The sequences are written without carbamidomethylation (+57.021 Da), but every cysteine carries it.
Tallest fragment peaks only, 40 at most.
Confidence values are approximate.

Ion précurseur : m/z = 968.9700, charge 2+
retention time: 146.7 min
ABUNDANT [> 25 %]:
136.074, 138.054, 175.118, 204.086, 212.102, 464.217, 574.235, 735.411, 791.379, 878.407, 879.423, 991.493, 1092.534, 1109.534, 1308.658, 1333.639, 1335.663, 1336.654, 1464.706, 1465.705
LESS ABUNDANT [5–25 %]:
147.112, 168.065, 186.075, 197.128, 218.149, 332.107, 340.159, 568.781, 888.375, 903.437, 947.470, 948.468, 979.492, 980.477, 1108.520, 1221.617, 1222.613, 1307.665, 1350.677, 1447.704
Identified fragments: y1 +K (147.112) | y2 +A (218.149) | y4 +MD (464.217) | y7 +PMV (791.379) | y8 +S (878.407) | y9 +I (991.493) | y10 +T (1092.534) | y12 +SK(carb) (1350.677) | y12-17 (1333.639) | b3-18 (212.102) | int SDE (332.107) | int PMVMD (574.235)
Candidates:
  AASDELSK(carb)TISPMVMDAK (about even)
  (carb)-AASDELSKTISPMVMDAK (less likely)
Source protein: Vinculin (VCL, P18206)
Taxon: Homo sapiens

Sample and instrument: Biological source: Homo sapiens. Digestion protease: trypsin. How were the ions fragmented? By HCD.